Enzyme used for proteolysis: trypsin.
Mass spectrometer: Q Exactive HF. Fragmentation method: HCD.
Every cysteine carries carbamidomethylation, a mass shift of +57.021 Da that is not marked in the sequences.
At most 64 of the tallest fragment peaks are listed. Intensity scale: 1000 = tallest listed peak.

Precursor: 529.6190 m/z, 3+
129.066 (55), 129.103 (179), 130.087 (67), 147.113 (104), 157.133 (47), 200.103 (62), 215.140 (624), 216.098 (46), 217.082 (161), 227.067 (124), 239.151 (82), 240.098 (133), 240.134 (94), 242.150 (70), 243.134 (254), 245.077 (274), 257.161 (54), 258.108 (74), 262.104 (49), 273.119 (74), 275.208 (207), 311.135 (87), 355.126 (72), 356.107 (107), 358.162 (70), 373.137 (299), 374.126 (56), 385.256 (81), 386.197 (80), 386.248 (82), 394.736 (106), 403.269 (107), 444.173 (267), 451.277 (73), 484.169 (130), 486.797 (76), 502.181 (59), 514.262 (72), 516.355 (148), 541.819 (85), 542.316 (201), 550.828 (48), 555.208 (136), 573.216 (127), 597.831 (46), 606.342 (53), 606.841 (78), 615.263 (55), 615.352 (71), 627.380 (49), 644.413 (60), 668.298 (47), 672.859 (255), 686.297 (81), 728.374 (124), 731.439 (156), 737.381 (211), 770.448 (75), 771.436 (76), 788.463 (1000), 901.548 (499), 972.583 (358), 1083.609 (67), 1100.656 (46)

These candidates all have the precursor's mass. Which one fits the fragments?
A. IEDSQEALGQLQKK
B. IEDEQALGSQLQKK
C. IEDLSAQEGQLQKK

Candidate B, IEDEQALGSQLQKK.

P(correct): 99%
What each peak is: 129.103 (y1-H2O), 130.087 (y1-NH3), 147.113 (y1), 200.103 (internal-QA), 215.140 (a2), 216.098 (internal-SQ), 217.082 (internal-ED-CO), 227.067 (internal-ED-H2O), 240.098 (internal-EQ-H2O), 242.150 (internal-QL), 243.134 (b2), 245.077 (internal-ED), 257.161 (internal-QK), 258.108 (internal-EQ), 273.119 (internal-GSQ), 275.208 (y2), 355.126 (internal-DEQ-H2O), 358.162 (b3), 373.137 (internal-DEQ), 385.256 (y3-H2O), 394.736 (y7(2+)), 403.269 (y3), 444.173 (internal-DEQA), 451.277 (y8(2+)), 486.797 (y9(2+)), 502.181 (internal-EDEQ), 516.355 (y4), 541.819 (y10-H2O(2+)), 542.316 (y10-NH3(2+)), 550.828 (y10(2+)), 606.342 (y11-H2O(2+)), 606.841 (y11-NH3(2+)), 615.263 (b5), 615.352 (y11(2+)), 627.380 (y5-NH3), 644.413 (y5), 668.298 (b6-H2O), 672.859 (y12(2+)), 686.297 (b6), 728.374 (y13-H2O(2+)), 731.439 (y6), 737.381 (y13(2+)), 770.448 (y7-H2O), 771.436 (y7-NH3), 788.463 (y7), 901.548 (y8), 972.583 (y9), 1083.609 (y10-NH3), 1100.656 (y10)